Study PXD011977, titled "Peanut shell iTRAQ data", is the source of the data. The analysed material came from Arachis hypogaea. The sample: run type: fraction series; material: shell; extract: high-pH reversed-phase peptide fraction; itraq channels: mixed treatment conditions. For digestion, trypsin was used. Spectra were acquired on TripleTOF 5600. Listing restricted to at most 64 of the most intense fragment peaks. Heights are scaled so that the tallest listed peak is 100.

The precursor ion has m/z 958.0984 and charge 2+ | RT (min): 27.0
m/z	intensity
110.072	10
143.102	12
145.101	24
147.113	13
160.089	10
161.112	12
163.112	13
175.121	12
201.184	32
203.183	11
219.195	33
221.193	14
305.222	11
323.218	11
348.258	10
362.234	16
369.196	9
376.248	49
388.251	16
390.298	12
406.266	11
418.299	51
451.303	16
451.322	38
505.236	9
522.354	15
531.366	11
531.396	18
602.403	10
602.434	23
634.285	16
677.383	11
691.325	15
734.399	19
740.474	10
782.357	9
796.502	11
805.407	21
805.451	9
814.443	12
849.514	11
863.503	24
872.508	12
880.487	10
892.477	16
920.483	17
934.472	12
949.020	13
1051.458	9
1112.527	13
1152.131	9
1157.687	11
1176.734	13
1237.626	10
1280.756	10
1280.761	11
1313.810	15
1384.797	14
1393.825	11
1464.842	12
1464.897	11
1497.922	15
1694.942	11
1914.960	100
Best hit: (+304.21)-LIAHGGSLLNLAK(+304.21)
Conf.: 99%
Monoisotopic mass: 1914.1876 Da
Precursor error: -2.8 ppm
Explained intensity: 22%
Backbone bonds with an ion: 8 of 12
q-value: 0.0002
Observed mass: 1914.182 Da
Explained peaks: immonium H at 110.072, a1 at 390.298, b1 at 418.299, y1 at 451.322, y2 at 522.354, b5 at 796.502, y9 at 1176.734, b10 at 1280.761, y10 at 1313.810, y11 at 1384.797, b11 at 1393.825, b12 at 1464.897, y12 at 1497.922